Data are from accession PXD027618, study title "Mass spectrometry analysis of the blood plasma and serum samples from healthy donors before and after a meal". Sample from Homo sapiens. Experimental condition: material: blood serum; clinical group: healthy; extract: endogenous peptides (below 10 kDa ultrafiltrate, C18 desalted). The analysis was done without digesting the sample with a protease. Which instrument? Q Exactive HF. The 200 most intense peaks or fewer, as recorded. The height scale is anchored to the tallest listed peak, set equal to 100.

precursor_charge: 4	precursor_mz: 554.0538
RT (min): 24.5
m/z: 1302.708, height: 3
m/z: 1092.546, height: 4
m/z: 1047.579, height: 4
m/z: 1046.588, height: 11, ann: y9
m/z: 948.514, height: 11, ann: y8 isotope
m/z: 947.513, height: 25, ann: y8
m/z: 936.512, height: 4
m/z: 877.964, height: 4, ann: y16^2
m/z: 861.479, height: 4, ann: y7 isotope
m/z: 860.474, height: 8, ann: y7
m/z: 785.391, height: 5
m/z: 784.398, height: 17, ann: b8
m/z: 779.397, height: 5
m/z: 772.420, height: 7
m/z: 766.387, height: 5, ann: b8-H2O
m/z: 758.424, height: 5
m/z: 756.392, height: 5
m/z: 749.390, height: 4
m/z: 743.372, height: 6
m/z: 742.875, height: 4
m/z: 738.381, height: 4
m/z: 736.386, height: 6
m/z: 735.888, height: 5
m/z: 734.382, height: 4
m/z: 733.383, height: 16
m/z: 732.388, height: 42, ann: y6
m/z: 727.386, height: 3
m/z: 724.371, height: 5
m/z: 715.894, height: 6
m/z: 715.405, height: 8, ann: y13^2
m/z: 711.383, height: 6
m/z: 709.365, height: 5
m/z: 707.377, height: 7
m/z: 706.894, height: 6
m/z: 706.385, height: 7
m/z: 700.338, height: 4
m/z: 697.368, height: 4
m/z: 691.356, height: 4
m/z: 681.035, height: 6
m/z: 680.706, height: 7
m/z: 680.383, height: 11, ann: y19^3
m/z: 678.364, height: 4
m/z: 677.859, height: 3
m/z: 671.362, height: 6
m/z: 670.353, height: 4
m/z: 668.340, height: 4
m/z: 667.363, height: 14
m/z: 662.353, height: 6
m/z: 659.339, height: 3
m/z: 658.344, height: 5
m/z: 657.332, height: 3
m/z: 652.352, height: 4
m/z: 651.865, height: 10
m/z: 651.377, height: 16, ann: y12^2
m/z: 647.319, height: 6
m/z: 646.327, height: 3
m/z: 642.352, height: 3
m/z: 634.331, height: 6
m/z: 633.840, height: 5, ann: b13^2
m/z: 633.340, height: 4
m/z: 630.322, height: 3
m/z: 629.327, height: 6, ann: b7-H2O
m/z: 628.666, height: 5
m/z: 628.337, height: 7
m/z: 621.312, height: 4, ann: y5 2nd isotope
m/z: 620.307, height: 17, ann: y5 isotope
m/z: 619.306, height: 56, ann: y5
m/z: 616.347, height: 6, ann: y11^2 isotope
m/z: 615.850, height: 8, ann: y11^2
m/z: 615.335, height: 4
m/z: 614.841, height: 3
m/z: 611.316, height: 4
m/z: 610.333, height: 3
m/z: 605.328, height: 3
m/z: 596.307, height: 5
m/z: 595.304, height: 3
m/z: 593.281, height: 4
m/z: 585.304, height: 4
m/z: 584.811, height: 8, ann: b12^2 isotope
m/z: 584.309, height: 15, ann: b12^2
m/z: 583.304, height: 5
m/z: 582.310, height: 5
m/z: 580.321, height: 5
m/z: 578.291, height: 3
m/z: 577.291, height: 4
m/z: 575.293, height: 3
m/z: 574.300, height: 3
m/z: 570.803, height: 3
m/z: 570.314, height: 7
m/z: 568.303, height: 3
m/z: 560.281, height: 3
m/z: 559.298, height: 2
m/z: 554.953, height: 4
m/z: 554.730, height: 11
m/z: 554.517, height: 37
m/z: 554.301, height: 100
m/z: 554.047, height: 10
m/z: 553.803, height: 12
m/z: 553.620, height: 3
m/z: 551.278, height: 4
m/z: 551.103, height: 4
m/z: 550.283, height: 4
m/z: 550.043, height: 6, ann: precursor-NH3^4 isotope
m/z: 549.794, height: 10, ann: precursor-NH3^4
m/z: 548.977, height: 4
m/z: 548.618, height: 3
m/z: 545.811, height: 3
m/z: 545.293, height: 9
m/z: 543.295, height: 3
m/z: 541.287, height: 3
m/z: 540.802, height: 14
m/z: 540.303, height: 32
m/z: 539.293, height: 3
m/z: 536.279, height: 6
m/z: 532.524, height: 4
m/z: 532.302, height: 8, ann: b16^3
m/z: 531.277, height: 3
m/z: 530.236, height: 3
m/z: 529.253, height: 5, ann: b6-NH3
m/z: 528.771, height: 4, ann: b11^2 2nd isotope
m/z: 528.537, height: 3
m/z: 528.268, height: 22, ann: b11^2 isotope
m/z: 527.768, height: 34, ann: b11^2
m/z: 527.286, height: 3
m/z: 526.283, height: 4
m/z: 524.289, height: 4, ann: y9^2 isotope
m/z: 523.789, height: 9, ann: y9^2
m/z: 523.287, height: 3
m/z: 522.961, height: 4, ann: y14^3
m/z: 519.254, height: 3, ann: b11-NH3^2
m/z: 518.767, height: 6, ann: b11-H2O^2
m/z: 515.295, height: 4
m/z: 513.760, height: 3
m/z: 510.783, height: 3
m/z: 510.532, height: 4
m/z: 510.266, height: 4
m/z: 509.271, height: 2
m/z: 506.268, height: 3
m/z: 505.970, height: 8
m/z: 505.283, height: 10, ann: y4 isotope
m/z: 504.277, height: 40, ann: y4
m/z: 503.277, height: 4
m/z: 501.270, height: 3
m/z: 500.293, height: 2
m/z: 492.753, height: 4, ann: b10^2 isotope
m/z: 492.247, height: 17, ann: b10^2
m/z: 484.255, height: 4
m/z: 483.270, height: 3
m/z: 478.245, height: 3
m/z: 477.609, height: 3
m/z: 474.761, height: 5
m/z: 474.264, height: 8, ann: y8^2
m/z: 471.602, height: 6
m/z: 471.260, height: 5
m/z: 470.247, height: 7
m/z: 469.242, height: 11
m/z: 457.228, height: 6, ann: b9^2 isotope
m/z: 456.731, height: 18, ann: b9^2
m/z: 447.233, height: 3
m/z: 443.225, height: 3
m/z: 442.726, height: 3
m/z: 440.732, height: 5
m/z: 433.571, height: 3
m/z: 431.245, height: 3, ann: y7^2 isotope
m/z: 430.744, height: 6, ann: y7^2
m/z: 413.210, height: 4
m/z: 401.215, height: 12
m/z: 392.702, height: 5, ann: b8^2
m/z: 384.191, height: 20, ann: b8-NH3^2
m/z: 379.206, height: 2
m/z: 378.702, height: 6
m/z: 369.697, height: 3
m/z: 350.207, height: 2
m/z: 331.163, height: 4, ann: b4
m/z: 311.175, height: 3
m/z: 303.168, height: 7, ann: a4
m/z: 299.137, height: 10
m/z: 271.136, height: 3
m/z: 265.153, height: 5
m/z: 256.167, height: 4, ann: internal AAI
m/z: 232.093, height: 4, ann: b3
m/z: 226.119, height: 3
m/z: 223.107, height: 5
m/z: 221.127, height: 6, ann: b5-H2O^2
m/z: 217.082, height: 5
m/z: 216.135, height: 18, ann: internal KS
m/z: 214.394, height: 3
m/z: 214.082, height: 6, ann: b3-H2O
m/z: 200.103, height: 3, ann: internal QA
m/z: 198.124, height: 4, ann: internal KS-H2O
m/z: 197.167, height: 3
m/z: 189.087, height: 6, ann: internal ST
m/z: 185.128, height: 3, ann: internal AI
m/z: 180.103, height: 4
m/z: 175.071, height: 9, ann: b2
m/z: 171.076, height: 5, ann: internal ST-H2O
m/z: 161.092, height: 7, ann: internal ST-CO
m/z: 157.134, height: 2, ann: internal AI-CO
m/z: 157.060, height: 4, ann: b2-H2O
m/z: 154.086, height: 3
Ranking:
1. SSGVKSTHQAAIVSKIDSRLE (99%)
Source protein: Caldesmon (CALD1, Q05682) | Protein positions: 660-680 | Precursor neutral mass: 2212.186 Da